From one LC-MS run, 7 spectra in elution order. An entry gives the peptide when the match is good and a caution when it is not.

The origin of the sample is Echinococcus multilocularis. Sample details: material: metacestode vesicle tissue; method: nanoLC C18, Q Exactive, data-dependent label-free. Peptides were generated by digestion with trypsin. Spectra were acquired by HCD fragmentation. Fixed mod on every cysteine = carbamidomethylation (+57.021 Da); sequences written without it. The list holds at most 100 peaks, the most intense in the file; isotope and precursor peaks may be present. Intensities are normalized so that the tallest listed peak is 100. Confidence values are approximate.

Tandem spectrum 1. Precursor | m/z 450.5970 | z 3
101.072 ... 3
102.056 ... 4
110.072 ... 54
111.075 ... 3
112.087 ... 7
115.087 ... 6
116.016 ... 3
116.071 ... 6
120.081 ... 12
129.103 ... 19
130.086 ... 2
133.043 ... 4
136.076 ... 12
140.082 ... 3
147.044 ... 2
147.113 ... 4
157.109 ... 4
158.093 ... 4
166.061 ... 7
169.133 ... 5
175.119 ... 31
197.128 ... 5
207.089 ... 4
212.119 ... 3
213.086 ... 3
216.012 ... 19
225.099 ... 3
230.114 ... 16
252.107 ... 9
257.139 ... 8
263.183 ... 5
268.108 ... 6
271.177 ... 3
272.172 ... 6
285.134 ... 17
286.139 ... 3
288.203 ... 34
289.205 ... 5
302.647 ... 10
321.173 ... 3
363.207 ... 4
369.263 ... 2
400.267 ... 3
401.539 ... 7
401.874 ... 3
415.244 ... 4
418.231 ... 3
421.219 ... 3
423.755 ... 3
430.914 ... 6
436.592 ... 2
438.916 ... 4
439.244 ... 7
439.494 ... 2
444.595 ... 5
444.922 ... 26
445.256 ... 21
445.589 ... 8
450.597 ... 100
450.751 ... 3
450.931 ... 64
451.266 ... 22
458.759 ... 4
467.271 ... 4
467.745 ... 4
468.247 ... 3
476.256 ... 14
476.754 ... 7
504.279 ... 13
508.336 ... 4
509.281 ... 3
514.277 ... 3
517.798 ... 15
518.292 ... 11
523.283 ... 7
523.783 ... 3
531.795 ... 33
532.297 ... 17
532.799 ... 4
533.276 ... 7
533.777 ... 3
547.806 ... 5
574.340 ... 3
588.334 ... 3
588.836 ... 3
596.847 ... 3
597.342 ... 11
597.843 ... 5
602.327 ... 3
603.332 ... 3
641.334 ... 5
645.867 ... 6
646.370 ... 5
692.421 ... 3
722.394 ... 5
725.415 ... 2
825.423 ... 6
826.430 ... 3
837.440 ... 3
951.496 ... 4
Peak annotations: 175.12 y1; 288.20 y2; 504.28 y4; 641.33 y5; 321.17 y5(2+); 825.42 y7; 547.81 y9(2+); 597.34 y10(2+); 369.26 b3; 263.18 b4(2+); 423.76 b7(2+); 467.27 b8(2+); 531.80 b9(2+); 588.33 b10(2+); 157.11 y1-H2O; 158.09 y1-NH3; 271.18 y2-NH3; 588.84 y10-NH3(2+); 120.08 b2-NH3(2+); 508.34 b4-NH3; 692.42 b6-NH3; 415.24 b7-NH3(2+); 458.76 b8-NH3(2+); 523.28 b9-NH3(2+); 444.60 precursor-H2O(3+); 444.92 precursor-NH3(3+); 450.60 precursor(3+); 207.09 internal-SH-H2O; 225.10 internal-SH; 102.06 imm(E); 110.07 imm(H); 112.09 imm(R-NH3); 111.08 imm(H) M+1; 289.21 y2 M+1; 445.26 precursor-NH3(3+) M+1; 445.59 precursor-NH3(3+) M+2; 450.93 precursor(3+) M+1; 451.27 precursor(3+) M+2; 523.78 b9-NH3(2+) M+1; 532.30 b9(2+) M+1; 532.80 b9(2+) M+2; 597.84 y10(2+) M+1; 826.43 y7 M+1
Likeliest peptide: RVIRPSHSEIR [99%]
Precursor mass error: +0.3 ppm; Protein's organism: Echinococcus multilocularis; Residues the ladder does not order: P5-S6

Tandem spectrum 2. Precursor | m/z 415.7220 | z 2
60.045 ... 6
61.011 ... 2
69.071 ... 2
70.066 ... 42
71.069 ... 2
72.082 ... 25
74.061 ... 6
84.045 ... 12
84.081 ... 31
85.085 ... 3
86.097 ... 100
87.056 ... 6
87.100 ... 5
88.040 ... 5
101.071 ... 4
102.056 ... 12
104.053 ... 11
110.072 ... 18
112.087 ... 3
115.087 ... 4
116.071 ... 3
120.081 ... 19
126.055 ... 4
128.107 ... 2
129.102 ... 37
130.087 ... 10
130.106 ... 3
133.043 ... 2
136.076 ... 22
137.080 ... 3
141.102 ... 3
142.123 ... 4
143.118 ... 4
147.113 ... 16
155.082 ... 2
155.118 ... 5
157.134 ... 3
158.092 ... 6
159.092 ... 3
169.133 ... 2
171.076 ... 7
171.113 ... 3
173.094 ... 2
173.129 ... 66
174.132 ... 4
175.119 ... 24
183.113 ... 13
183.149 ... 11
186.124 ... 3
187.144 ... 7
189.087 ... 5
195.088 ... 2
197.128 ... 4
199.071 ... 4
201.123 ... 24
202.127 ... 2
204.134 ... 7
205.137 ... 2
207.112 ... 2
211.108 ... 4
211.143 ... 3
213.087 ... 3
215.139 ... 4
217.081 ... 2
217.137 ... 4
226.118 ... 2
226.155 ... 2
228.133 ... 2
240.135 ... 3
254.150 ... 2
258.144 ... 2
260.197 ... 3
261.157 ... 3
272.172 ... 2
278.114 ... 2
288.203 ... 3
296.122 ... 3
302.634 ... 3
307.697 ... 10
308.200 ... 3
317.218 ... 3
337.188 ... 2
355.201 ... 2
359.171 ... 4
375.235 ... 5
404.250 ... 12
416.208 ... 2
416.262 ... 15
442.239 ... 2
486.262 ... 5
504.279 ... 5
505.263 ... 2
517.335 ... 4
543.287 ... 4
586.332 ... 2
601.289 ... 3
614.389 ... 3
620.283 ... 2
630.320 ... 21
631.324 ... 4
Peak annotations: 147.11 y1; 261.16 y2; 630.32 y6; 201.12 b2; 258.14 b3; 129.10 y1-H2O; 130.09 y1-NH3; 183.11 b2-H2O; 240.14 b3-H2O; 60.05 a1; 173.13 a2; 70.07 imm(P); 84.05 imm(Q-NH3); 84.08 imm(K-NH3); 86.10 imm(L/I); 87.06 imm(N); 101.07 imm(Q); 71.07 imm(P) M+1; 85.09 imm(K-NH3) M+1; 87.10 imm(L/I) M+1; 130.11 y1-H2O M+1; 174.13 a2 M+1; 202.13 b2 M+1; 631.32 y6 M+1
Likeliest peptide: SLGQSPNK [75%]; alternatively ITNGSPGGK [5%]

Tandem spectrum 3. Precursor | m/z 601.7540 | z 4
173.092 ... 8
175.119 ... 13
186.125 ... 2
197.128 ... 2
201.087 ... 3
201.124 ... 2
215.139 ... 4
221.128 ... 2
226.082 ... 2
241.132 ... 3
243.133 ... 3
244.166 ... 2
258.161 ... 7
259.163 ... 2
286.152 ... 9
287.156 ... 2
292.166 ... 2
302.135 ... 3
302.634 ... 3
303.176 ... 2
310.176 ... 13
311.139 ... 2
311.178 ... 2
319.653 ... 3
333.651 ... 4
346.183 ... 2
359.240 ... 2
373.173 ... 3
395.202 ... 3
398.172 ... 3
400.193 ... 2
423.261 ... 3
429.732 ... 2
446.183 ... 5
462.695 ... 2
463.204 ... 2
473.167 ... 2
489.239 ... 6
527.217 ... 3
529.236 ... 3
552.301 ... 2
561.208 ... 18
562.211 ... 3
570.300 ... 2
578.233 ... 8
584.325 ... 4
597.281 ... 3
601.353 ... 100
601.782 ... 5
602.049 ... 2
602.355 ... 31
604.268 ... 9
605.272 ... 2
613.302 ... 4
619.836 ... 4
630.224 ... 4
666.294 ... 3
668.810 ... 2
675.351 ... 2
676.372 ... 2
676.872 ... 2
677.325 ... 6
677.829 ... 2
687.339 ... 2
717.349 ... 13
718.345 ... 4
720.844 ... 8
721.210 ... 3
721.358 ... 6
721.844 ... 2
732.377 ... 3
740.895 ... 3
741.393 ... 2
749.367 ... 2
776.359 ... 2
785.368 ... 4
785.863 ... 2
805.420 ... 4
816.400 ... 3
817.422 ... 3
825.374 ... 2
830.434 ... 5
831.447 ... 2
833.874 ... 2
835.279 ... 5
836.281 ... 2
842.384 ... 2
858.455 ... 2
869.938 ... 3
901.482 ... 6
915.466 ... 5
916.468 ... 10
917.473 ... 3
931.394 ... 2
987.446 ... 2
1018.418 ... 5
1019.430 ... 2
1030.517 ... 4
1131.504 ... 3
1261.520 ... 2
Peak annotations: 310.18 y2; 423.26 y3; 552.30 y4; 613.30 y10(2+); 677.33 y11(2+); 720.84 y12(2+); 785.37 y13(2+); 842.38 y14(2+); 286.15 b2; 446.18 b3; 561.21 b4; 835.28 b6; 292.17 y2-H2O; 668.81 y11-NH3(2+); 776.36 y13-H2O(2+); 833.87 y14-NH3(2+); 258.16 a2; 259.16 a2 M+1; 287.16 b2 M+1; 311.18 y2 M+1; 562.21 b4 M+1; 677.83 y11(2+) M+1; 785.86 y13(2+) M+1; 836.28 b6 M+1
Likeliest peptide: RECDCNESQAREDAMEIYK [99%]
Precursor mass error: -0.9 ppm; Protein's organism: Echinococcus multilocularis; Residues the ladder does not order: R1-E2, A10-M15, Y18-K19

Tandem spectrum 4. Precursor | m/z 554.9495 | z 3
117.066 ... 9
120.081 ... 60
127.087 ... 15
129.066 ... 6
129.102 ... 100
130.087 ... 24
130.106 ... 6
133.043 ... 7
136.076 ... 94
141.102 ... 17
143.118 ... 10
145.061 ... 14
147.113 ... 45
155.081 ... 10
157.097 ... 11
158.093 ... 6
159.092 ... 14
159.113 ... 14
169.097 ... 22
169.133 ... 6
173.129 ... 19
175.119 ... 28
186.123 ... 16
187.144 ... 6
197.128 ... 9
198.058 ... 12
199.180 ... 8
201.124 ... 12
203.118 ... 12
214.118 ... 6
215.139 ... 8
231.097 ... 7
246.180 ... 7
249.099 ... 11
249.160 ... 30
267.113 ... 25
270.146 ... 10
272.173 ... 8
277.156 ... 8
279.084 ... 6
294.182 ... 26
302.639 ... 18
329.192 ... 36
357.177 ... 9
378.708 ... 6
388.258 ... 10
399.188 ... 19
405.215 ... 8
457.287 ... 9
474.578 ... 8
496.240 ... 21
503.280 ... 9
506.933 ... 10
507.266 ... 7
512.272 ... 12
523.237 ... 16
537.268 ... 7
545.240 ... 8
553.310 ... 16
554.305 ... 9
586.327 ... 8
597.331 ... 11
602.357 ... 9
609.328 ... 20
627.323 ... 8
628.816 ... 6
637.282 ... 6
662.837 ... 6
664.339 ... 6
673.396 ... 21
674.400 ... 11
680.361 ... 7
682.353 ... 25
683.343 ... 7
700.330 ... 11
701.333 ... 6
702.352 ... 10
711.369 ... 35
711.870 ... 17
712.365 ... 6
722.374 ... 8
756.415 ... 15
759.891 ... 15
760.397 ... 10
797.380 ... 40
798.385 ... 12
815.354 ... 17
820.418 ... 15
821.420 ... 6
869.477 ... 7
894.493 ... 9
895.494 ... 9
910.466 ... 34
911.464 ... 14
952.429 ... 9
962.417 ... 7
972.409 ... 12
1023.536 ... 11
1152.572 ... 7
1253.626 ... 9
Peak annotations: 147.11 y1; 553.31 y4; 277.16 y4(2+); 682.35 y5; 797.38 y6; 399.19 y6(2+); 910.47 y7; 1023.54 y8; 512.27 y8(2+); 1152.57 y9; 1253.63 y10; 627.32 y10(2+); 662.84 y11(2+); 711.37 y12(2+); 474.58 y12(3+); 759.89 y13(2+); 506.93 y13(3+); 145.06 b2; 129.10 y1-H2O; 130.09 y1-NH3; 664.34 y5-H2O; 503.28 y8-H2O(2+); 702.35 y12-H2O(2+); 117.07 a2; 214.12 a3; 270.15 internal-PAT; 496.24 internal-PPATE; 136.08 imm(Y); 130.11 y1-H2O M+1; 507.27 y13(3+) M+1; 711.87 y12(2+) M+1; 760.40 y13(2+) M+1; 798.39 y6 M+1; 911.46 y7 M+1
Likeliest peptide: SGPPATEILDESRYK [99%]
Precursor mass error: +0.4 ppm; Protein's organism: Echinococcus multilocularis; Residues the ladder does not order: S1-G2, S12-Y14

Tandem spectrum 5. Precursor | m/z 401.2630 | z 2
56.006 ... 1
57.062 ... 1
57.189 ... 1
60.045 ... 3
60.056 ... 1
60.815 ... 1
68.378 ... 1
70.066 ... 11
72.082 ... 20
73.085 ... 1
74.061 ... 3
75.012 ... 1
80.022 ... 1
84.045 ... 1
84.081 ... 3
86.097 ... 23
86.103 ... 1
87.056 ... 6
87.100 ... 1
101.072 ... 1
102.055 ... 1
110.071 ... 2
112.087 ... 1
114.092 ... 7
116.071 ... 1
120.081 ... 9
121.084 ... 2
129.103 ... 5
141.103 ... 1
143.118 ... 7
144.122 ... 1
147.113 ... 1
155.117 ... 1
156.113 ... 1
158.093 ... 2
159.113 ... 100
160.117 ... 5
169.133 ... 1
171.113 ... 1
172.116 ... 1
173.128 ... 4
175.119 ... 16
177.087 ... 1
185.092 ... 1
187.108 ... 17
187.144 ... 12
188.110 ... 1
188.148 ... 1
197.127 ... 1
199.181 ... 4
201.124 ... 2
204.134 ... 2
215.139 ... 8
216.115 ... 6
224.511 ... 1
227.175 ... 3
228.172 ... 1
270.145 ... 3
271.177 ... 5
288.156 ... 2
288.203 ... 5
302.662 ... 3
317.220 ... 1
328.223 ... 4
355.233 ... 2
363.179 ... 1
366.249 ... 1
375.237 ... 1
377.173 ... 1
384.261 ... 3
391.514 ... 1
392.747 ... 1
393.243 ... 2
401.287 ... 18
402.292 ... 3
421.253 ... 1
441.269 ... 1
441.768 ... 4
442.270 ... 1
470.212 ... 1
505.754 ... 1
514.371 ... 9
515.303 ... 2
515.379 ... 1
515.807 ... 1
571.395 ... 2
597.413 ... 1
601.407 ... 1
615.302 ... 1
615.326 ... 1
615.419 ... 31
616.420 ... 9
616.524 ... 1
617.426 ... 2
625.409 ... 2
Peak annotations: 175.12 y1; 288.20 y2; 514.37 y4; 615.42 y5; 187.11 b2; 288.16 b3; 158.09 y1-NH3; 271.18 y2-NH3; 384.26 y3-NH3; 597.41 y5-H2O; 270.15 b3-H2O; 60.05 a1; 159.11 a2; 392.75 precursor-NH3(2+); 173.13 internal-VT-CO; 187.14 internal-TL-CO; 197.13 internal-TL-H2O; 199.18 internal-LL-CO; 201.12 internal-VT; 215.14 internal-TL; 227.18 internal-LL; 328.22 internal-TLL; 72.08 imm(V); 74.06 imm(T); 86.10 imm(L/I); 112.09 imm(R-NH3); 73.09 imm(V) M+1; 87.10 imm(L/I) M+1; 160.12 a2 M+1; 188.11 b2 M+1; 188.15 internal-TL-CO M+1; 515.38 y4 M+1; 616.42 y5 M+1; 617.43 y5 M+2
Likeliest peptide: SVTLLIR [90%]
Precursor mass error: -0.7 ppm; Protein's organism: Echinococcus multilocularis; Residues the ladder does not order: S1-V2

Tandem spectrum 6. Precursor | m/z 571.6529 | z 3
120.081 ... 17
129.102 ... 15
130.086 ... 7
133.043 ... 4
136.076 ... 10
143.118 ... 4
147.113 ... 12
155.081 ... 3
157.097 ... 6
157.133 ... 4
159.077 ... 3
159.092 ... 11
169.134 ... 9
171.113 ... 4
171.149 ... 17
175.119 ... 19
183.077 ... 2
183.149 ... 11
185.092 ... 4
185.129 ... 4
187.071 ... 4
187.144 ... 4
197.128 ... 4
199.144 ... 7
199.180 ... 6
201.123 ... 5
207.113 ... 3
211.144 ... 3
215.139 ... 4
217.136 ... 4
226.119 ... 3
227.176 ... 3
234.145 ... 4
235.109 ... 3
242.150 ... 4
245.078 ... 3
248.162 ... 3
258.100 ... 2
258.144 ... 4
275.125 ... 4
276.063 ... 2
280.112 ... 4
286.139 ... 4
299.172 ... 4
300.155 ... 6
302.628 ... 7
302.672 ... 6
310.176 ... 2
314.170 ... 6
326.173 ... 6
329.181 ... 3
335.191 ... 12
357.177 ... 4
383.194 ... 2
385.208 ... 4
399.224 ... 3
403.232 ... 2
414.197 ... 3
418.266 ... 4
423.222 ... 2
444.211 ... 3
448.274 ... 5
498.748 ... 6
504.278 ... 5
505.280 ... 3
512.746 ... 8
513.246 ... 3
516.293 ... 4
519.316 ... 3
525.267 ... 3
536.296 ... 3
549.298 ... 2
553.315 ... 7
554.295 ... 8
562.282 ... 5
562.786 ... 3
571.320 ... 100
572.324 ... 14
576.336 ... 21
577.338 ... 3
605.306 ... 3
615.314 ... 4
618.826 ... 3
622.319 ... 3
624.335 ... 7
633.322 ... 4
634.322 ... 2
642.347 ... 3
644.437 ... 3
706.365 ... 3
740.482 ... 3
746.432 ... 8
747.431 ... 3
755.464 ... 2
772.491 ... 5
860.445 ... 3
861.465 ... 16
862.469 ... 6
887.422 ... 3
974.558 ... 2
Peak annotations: 147.11 y1; 248.16 y2; 335.19 y3; 448.27 y4; 519.32 y5; 576.34 y6; 746.43 y8; 861.47 y9; 974.56 y10; 536.30 y11(2+); 199.14 b2; 314.17 b3; 385.21 b4; 642.35 b7; 129.10 y1-H2O; 130.09 y1-NH3; 159.09 y3-H2O(2+); 624.34 b7-H2O; 171.15 a2; 242.15 internal-ALG; 258.14 internal-LGS; 286.14 internal-VDA; 299.17 internal-GLGA; 300.16 internal-DAL; 326.17 internal-PID; 329.18 internal-ALGS; 357.18 internal-DALG; 383.19 internal-PIDG; 399.22 internal-VDAL; 577.34 y6 M+1; 747.43 y8 M+1; 862.47 y9 M+1
Likeliest peptide: VVDALGSPIDGLGAISTK [99%]
Precursor mass error: +0.7 ppm; Protein's organism: Echinococcus multilocularis; Residues the ladder does not order: L5-S7, G11-L12
Likely co-fragmented peptide: HHFTHNIHVLLADLETIDR/4 at m/z 571.05, with 175.12 y1; 275.13 b2; 403.23 y3; 504.28 y4; 633.32 y5; 887.42 b7

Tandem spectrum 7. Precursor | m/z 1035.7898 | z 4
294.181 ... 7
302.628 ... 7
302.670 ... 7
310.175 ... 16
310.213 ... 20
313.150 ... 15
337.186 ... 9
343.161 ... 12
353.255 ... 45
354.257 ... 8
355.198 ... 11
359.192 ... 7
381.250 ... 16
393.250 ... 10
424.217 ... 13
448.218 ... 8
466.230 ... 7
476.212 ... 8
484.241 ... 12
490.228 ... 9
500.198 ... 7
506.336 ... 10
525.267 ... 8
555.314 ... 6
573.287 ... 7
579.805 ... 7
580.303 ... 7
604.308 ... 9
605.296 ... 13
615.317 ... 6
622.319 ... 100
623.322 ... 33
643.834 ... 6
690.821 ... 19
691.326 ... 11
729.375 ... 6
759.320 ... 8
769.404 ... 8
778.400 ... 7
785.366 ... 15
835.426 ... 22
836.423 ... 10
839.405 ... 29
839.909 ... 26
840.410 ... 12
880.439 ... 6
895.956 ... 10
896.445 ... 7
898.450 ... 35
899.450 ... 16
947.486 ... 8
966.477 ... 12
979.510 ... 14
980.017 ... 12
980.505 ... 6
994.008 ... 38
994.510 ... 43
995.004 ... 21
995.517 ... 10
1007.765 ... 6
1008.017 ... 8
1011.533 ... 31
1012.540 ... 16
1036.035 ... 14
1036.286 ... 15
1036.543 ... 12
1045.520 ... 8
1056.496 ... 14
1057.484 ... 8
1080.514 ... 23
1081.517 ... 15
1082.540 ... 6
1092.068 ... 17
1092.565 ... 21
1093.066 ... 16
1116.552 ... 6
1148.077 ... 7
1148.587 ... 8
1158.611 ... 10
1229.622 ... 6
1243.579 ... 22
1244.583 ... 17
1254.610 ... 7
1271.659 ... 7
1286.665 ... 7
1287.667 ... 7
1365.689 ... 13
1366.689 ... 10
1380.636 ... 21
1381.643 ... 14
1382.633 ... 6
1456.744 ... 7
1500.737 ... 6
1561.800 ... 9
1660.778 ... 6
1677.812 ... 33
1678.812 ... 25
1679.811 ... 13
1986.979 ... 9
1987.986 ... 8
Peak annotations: 310.18 y2; 424.22 y3; 525.27 y4; 622.32 y5; 778.40 y7; 835.43 y8; 966.48 y9; 1080.51 y10; 1243.58 y11; 1380.64 y12; 690.82 y12(2+); 1677.81 y15; 839.41 y15(2+); 895.96 y16(2+); 1986.98 y18; 994.01 y18(2+); 1092.07 y20(2+); 381.25 b4; 769.40 b8; 898.45 b9; 1011.53 b10; 1158.61 b11; 1229.62 b12; 1286.67 b13; 1500.74 b15; 979.51 b19(2+); 604.31 y5-H2O; 605.30 y5-NH3; 1660.78 y15-NH3; 880.44 b9-H2O; 353.26 a4; 294.18 internal-PVP; 310.21 internal-PVL; 313.15 internal-PTN; 337.19 internal-KEP-H2O; 343.16 internal-AGVD; 355.20 internal-KEP; 359.19 internal-TKE; 393.25 internal-PVPV; 476.21 internal-PTNY; 484.24 internal-PGISE; 506.34 internal-PVPVL; 354.26 a4 M+1; 623.32 y5 M+1; 691.33 y12(2+) M+1; 836.42 y8 M+1; 839.91 y15(2+) M+1; 840.41 y15(2+) M+2; 899.45 b9 M+1; 980.02 b19(2+) M+1; 994.51 y18(2+) M+1; 995.00 y18(2+) M+2; 1012.54 b10 M+1; 1081.52 y10 M+1; 1092.57 y20(2+) M+1; 1093.07 y20(2+) M+2; 1244.58 y11 M+1; 1287.67 b13 M+1; 1381.64 y12 M+1; 1678.81 y15 M+1; 1679.81 y15 M+2; 1987.99 y18 M+1
Likeliest peptide: LPGISETAEIFAGVDVTKEPVPVLPTVHYNMGGVPTNYK [99%]
Precursor mass error: +0.3 ppm; Residues the ladder does not order: L1-I4, S5-A8, V14-D15, V16-E19, P20-V21, P22-V23, P25-V27, G33-V34, Y38-K39